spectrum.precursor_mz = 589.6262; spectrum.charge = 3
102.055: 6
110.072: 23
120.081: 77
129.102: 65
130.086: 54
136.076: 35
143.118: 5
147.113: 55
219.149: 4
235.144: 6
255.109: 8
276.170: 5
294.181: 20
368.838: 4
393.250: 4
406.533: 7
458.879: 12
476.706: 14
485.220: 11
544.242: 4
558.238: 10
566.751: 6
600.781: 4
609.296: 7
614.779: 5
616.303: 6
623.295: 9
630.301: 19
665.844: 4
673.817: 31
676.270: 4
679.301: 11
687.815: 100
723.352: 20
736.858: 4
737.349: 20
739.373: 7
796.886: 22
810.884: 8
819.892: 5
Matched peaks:
b11++ 687.82
immonium F 120.08
y1-H2O 129.10
y1 147.11
y1-NH3 130.09
immonium Y 136.08
immonium H 110.07
y2 294.18
b12++ 737.35
b8-NH3++ 476.71
b8++ 485.22
b11-NH3++ 679.30
b9-NH3++ 558.24
b10++ 623.30
b13++ 810.88
b2-NH3 255.11
y12-H2O++ 739.37
b9++ 566.75
immonium E 102.06
b10-NH3++ 614.78
y2-H2O 276.17
y3 393.25
b6 676.27
Proposed sequence: DRESMGHRYIEVFK
ID confidence: firm, 99%
Alternative assignments: none close
PTMs: none
Chemical formula: C77H119N23O23S
Calculated mass: 1765.8570 Da
Explained intensity: 77%
From protein: Heterogeneous nuclear ribonucleoprotein F (Hnrnpf, Q9Z2X1)
Observed mass: 1765.857 Da

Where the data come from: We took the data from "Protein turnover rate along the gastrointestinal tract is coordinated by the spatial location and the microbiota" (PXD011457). The analysed material came from Mus musculus. The sample: fraction: SAX fraction pH 3. Protein cleavage by trypsin. How were the ions fragmented? By HCD.